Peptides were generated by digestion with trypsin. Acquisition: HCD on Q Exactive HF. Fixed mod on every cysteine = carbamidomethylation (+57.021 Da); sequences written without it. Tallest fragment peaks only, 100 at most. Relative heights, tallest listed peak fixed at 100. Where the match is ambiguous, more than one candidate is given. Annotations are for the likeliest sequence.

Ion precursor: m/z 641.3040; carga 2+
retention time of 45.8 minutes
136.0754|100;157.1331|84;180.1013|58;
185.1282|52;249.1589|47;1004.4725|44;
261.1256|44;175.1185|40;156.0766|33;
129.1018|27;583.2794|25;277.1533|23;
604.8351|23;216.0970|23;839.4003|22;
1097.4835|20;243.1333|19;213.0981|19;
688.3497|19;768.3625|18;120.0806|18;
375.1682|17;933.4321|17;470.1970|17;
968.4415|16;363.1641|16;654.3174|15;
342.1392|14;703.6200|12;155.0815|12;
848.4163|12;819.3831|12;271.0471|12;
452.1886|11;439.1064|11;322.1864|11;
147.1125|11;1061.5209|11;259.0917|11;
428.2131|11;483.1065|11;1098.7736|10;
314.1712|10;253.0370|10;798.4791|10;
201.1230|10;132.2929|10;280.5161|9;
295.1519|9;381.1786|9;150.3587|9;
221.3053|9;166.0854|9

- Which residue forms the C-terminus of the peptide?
  Histidine (H).

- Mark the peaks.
  156.0766: y1, 157.1331: a2, 185.1282: b2, 213.0981: y2, 314.1712: b3, 342.1392: y3, 428.2131: int. LQEG, 452.1886: y4-H2O, 470.1970: y4, 583.2794: y5, 654.3174: y6, 768.3625: y7, 839.4003: y8, 968.4415: y9, 1097.4835: y10

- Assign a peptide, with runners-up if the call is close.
  ALEEANALQEGH (prob. 99%)

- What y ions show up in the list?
  y1, y2, y3, y4, y5, y6, y7, y8, y9 and y10.

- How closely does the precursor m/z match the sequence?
  Against the calculated m/z of 641.3071, the error is -4.9 ppm.